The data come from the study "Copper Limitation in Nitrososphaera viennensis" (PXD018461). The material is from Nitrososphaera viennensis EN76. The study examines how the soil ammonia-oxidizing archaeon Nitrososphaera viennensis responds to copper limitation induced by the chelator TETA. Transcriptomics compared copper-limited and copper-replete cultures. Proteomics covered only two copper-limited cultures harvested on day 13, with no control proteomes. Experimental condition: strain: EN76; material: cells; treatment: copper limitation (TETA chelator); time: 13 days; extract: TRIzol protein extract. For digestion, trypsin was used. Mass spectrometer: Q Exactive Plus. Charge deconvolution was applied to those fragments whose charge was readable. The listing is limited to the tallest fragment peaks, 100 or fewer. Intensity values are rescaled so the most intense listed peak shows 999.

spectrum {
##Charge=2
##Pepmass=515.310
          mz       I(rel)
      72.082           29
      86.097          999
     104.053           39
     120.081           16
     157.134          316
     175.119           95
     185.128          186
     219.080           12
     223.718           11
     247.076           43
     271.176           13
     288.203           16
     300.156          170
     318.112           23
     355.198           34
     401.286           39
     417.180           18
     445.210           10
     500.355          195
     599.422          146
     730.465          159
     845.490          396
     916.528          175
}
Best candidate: IADMVVLLR [very strong, 99%]
PTMs: none | Formula: C46H84N12O12S | Monoisotopic mass: 1028.6052 Da | Share of listed intensity explained: 98% | Cleavages seen: 8 of 8 | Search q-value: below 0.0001 | Taxon: Nitrososphaera viennensis
Marked peaks:
* 175.119 = y1 +R
* 288.203 = y2 +L
* 401.286 = y3 +L
* 500.355 = y4 +V
* 599.422 = y5 +V
* 730.465 = y6 +M
* 845.490 = y7 +D
* 916.528 = y8 +A
* 185.128 = b2 +IA
* 300.156 = b3 +D
* 271.176 = y2-NH3
* 157.134 = a2
* 219.080 = internal DM-CO
* 247.076 = internal DM
* 318.112 = internal ADM
* 417.180 = internal ADMV
* 445.210 = internal DMVV
* 72.082 = immonium V
* 86.097 = immonium L/I
* 104.053 = immonium M